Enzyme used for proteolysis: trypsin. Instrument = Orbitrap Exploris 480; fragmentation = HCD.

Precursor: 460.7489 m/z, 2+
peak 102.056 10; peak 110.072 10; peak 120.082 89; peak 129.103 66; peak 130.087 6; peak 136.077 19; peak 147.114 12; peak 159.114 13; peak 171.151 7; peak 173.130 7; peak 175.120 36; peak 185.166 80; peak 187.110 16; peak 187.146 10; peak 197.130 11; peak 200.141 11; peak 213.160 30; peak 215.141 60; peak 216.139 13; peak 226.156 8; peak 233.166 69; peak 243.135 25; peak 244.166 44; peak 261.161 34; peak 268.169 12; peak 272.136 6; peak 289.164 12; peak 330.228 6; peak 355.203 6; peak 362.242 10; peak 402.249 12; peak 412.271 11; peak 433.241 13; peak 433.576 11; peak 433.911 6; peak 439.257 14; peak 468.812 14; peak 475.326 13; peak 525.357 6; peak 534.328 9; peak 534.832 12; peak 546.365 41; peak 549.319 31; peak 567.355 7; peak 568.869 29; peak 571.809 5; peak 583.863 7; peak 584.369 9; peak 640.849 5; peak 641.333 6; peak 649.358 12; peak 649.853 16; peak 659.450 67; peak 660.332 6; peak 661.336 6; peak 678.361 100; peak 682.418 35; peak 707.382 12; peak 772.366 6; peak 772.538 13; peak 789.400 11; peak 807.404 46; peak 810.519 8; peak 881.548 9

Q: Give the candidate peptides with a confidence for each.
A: LEEFLNR [0.99]

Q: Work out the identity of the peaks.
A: 175.120 y1; 289.164 y2; 402.249 y3; 549.319 y4; 678.361 y5; 807.404 y6; 243.135 b2; 272.136 y2-NH3; 661.336 y5-NH3; 789.400 y6-H2O; 215.141 a2; 102.056 imm. E; 120.082 imm. F

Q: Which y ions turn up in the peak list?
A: y1, y2, y3, y4, y5 and y6.

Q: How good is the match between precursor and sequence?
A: We calculate m/z 460.7454, so the error is +7.5 ppm.

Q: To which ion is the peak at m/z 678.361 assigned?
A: m/z 678.361 is labelled y5, which refers to the last 5 residues (EFLNR), charge 1+.